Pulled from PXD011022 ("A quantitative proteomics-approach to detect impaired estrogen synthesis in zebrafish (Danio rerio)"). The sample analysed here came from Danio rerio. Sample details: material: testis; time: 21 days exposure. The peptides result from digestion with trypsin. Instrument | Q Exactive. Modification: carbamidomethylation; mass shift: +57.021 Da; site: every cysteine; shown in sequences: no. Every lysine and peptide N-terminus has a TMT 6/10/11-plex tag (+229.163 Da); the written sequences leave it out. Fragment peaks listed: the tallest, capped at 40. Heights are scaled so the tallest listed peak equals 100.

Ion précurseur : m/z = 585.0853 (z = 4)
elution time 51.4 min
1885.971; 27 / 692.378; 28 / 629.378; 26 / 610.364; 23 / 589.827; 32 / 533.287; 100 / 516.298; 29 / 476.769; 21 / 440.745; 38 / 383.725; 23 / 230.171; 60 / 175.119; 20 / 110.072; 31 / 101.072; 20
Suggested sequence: NATIHNANILLQIDNSK
Match confidence: 0.90
Mass error: -4.1 ppm
Cleavages seen: 7 of 16
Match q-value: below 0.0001
Protein match: Keratin 94 (krt94, Q05AL9)
Neutral mass: 2336.312 Da
Labelled peaks: 101.072 is immonium Q | 110.072 is immonium H | 230.171 is whole tag | 383.725 is b5^2 | 440.745 is b6^2 | 516.298 is b3 | 533.287 is b8^2 | 589.827 is b9^2 | 629.378 is b4 | 692.378 is y4